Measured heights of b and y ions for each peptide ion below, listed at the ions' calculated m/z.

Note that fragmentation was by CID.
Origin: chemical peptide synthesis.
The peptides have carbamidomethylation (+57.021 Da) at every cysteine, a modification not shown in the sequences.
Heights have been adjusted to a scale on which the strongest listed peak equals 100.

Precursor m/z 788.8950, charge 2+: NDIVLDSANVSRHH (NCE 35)
230.077 4 b2
293.136 3 y2
343.161 55 b3
442.230 26 b4
449.237 8 y3
454.228 8 y8 2+
511.742 3 y9 2+
536.269 39 y4
555.314 8 b5
568.284 15 y10 2+
617.818 28 y11 2+
635.337 19 y5
670.341 12 b6
674.360 83 y12 2+
711.360 48 b13 2+
731.873 6 y13 2+
749.380 31 y6
757.373 11 b7
820.417 19 y7
828.410 3 b8
907.449 100 y8
942.453 6 b9
1022.476 56 y9
1041.521 14 b10
1128.553 2 b11
1135.560 48 y10
1234.629 22 y11
1284.654 41 b12
1347.713 1 y12
1421.713 72 b13
1462.740 1 y13

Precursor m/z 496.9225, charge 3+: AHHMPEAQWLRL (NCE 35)
201.147 1 y3 2+
209.103 4 b2
239.105 1 b4 2+
288.203 18 y2
294.187 9 y4 2+
346.162 8 b3
352.153 33 b6 2+
358.216 9 y5 2+
387.671 45 b7 2+
393.735 6 y6 2+
401.287 45 y3
451.701 91 b8 2+
458.256 1 y7 2+
477.203 24 b4
506.782 12 y8 2+
544.740 44 b9 2+
572.303 7 y9 2+
574.255 1 b5
587.366 100 y4
601.282 10 b10 2+
640.832 8 y10 2+
679.333 9 b11 2+
703.298 13 b6
715.425 27 y5
774.335 13 b7
786.462 14 y6
902.394 9 b8
915.505 2 y7
1012.557 1 y8
1088.473 1 b9
1143.598 1 y9

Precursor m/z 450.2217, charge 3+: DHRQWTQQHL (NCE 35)
132.102 5 y1
199.113 1 y3 2+
205.101 1 b3 2+
253.093 15 b2
263.143 1 y4 2+
269.130 16 b4 2+
269.161 16 y2
313.666 3 y5 2+
362.170 19 b5 2+
397.219 79 y3
406.706 88 y6 2+
409.194 8 b3
412.694 100 b6 2+
470.735 3 y7 2+
476.723 8 b7 2+
525.278 11 y4
537.253 10 b4
540.752 25 b8 2+
548.786 36 y8 2+
609.282 77 b9 2+
617.315 15 y9 2+
626.326 17 y5
723.332 3 b5
812.405 3 y6
824.380 1 b6
940.464 1 y7
952.438 1 b7
1080.497 2 b8

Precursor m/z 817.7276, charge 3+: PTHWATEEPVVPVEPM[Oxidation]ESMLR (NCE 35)
288.203 2 y2
297.145 1 b5 2+
318.163 1 y5 2+
336.167 2 b3
347.669 1 b6 2+
391.680 1 y6 2+
412.190 1 b7 2+
419.243 1 y3
440.207 7 y7 2+
476.712 3 b8 2+
504.728 3 y8 2+
506.276 1 y4
522.246 4 b4
525.238 7 b9 2+
554.262 2 y9 2+
574.772 31 b10 2+
593.283 2 b5
602.789 100 y10 2+
624.306 44 b11 2+
635.318 2 y5
652.323 18 y11 2+
672.833 3 b12 2+
694.331 1 b6
701.857 2 y12 2+
722.367 6 b13 2+
750.383 5 y13 2+
782.354 7 y6
786.888 30 b14 2+
823.373 2 b7
835.415 1 b15 2+
879.406 29 y7
879.426 29 y15 2+
908.932 2 b16 2+
929.950 1 y16 2+
952.416 10 b8
965.468 4 y17 2+
1008.449 10 y8
1016.970 5 b18 2+
1049.469 2 b9
1058.508 2 y18 2+
1082.490 5 b19 2+
1107.517 3 y9
1139.032 3 b20 2+
1148.537 14 b10
1177.561 1 y20 2+
1204.570 48 y10
1247.605 47 b11
1303.638 3 y11
1344.658 1 b12
1402.707 1 y12
1443.727 1 b13
1572.769 1 b14
1929.930 1 y17

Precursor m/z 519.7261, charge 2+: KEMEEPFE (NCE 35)
148.060 4 y1
258.145 6 b2
295.129 18 y2
324.139 1 b5 2+
372.665 5 b6 2+
389.185 9 b3
392.182 90 y3
446.199 13 b7 2+
518.228 1 b4
521.224 1 y4
647.271 100 b5
650.267 6 y5
744.323 9 b6
781.307 6 y6
891.392 73 b7
910.350 2 y7

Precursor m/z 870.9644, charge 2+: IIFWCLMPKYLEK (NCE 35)
276.155 1 y2
374.244 6 b3
389.229 4 y6 2+
389.239 4 y3
511.291 1 y8 2+
552.303 7 y4
560.323 4 b4
591.307 6 y9 2+
595.317 1 b9 2+
680.398 3 y5
684.346 28 y10 2+
720.354 8 b5
733.390 2 b11 2+
757.880 100 y11 2+
777.451 62 y6
814.422 13 y12 2+
833.438 13 b6
908.491 29 y7
964.478 15 b7
1021.575 23 y8
1061.531 1 b8
1181.606 34 y9
1189.626 1 b9
1352.689 7 b10
1367.685 12 y10
1465.773 6 b11
1514.753 7 y11
1594.816 9 b12
1627.838 1 y12

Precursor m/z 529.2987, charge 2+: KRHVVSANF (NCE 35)
166.086 1 y1
261.169 1 b4 2+
280.129 16 y2
285.203 5 b2
310.703 1 b5 2+
351.166 2 y3
354.219 2 b6 2+
387.201 1 y7 2+
389.738 8 b7 2+
422.262 3 b3
438.198 29 y4
446.759 40 b8 2+
465.251 1 y8 2+
521.331 100 b4
537.267 1 y5
620.399 40 b5
636.335 1 y6
707.431 3 b6
773.394 6 y7
778.468 18 b7
892.511 1 b8
929.495 3 y8

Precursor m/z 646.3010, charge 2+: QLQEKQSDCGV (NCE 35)
242.150 23 b2
314.177 1 b5 2+
335.138 82 y3
370.208 17 b3
378.206 2 b6 2+
397.179 1 y7 2+
450.165 41 y4
479.235 14 b8 2+
499.251 23 b4
525.730 43 y9 2+
537.197 49 y5
559.251 54 b9 2+
582.272 10 y10 2+
587.761 19 b10 2+
627.346 12 b5
665.256 41 y6
755.405 16 b6
793.351 100 y7
842.437 24 b7
922.393 89 y8
957.464 41 b8
1050.452 68 y9
1117.494 3 b9
1163.536 2 y10
1174.516 2 b10

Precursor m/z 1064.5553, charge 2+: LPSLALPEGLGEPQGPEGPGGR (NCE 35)
298.176 1 b3
386.215 2 y4
411.260 2 b4
443.236 5 y5
482.297 7 b5
569.268 1 y12 2+
572.279 1 y6
595.381 19 b6
654.321 1 y14 2+
669.331 4 y7
692.434 1 b7
718.842 1 y15 2+
726.353 8 y8
821.477 4 b8
823.910 8 y17 2+
854.411 1 y9
859.429 1 y18 2+
878.498 2 b9
915.971 2 y19 2+
951.464 53 y10
959.487 2 y20 2+
991.582 12 b10
1008.013 5 y21 2+
1048.604 2 b11
1080.507 5 y11
1137.528 21 y12
1177.646 29 b12
1250.612 3 y13
1274.699 1 b13
1307.634 12 y14
1402.758 5 b14
1436.676 2 y15
1459.779 3 b15
1533.729 100 y16
1646.813 8 y17
1685.875 2 b17
1717.850 3 y18
1742.896 2 b18
1830.934 1 y19
1896.970 1 b20
1953.992 1 b21

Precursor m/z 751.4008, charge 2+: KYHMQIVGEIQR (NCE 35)
292.166 3 b2
303.178 4 y2
351.201 1 y6 2+
401.207 2 b6 2+
416.262 13 y3
429.224 8 b3
471.772 1 y8 2+
479.252 1 b8 2+
537.292 2 y9 2+
545.304 7 y4
560.265 15 b4
600.316 1 b10 2+
602.326 51 y5
605.822 100 y10 2+
664.345 3 b11 2+
687.353 68 y11 2+
688.324 14 b5
701.394 50 y6
801.408 17 b6
814.478 37 y7
900.476 28 b7
942.537 54 y8
957.497 5 b8
1073.577 66 y9
1086.540 11 b9
1199.624 7 b10
1210.636 18 y10
1327.683 7 b11
1373.699 4 y11

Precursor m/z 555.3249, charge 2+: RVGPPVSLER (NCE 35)
175.119 31 y1
254.156 3 b5 2+
256.177 4 b2
302.177 1 y5 2+
304.162 3 y2
313.198 5 b3
347.206 3 b7 2+
350.703 2 y6 2+
399.229 9 y7 2+
410.251 7 b4
417.246 5 y3
468.269 6 b9 2+
477.274 5 y9 2+
504.278 8 y4
507.304 3 b5
603.346 2 y5
606.372 27 b6
693.404 24 b7
700.399 6 y6
797.452 15 y7
806.488 29 b8
854.473 44 y8
935.531 100 b9
953.541 46 y9

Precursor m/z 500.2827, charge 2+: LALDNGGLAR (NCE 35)
175.119 6 y1
185.128 28 b2
237.145 1 y5 2+
246.156 12 y2
294.167 1 y6 2+
298.213 11 b3
351.680 1 y7 2+
359.240 6 y3
408.222 100 y8 2+
413.239 20 b4
416.262 15 y4
443.741 12 y9 2+
473.283 30 y5
527.282 7 b5
584.304 2 b6
587.326 46 y6
641.325 2 b7
702.353 74 y7
754.409 3 b8
815.437 98 y8
825.446 4 b9
886.474 13 y9

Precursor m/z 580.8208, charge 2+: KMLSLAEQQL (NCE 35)
260.143 16 b2
260.160 16 y2
287.175 1 b5 2+
322.694 1 b6 2+
373.227 26 b3
387.215 2 b7 2+
388.219 17 y3
451.244 11 b8 2+
460.259 32 b4
515.273 100 b9 2+
517.262 15 y4
573.343 56 b5
588.299 8 y5
644.380 51 b6
701.383 10 y6
773.423 45 b7
788.415 30 y7
901.481 48 b8
901.499 48 y8
1029.540 8 b9
1032.539 1 y9